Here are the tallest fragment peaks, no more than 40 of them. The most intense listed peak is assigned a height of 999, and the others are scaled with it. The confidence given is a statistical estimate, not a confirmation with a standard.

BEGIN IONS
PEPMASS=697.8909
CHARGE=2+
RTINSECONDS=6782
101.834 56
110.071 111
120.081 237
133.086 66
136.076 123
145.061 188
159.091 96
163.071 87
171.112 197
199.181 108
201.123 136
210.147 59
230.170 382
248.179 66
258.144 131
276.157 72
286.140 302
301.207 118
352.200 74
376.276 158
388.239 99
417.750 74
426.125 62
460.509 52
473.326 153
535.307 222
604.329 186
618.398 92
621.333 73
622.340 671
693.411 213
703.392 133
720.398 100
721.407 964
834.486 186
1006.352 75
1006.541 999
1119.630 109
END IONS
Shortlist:
  [TMT6plex]-ASFSVLGDILGS	0.99
Modifications: a TMT 6/10/11-plex tag on the N-terminus; Molecular formula: C60[13C]4H104N13[15N]O20; Share of listed intensity explained: 76%; Cleavages seen: 9 of 11; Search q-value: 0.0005; Peptide ends: one end was not made by the enzyme; Order taken from the database: G7-D8, G11-S12
Identified fragments: immonium F = 120.081; y2-H2O = 145.061; y2 = 163.071; int LG = 171.112; tag ion = 230.170; y3-H2O = 258.144; y3 = 276.157; int LGD = 286.140; b1 = 301.207; b2 = 388.239; b3 = 535.307; b4-H2O = 604.329; b4 = 622.340; a5 = 693.411; b5-H2O = 703.392; b5 = 721.407; b6 = 834.486; b8 = 1006.541; b9 = 1119.630

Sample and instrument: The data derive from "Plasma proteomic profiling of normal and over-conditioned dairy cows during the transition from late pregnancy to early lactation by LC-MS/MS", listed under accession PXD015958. Organism: Bos taurus. Recorded for this sample: strain: Holstein; material: blood plasma. Peptides were produced with trypsin as the protease. Instrument used: Q Exactive Plus.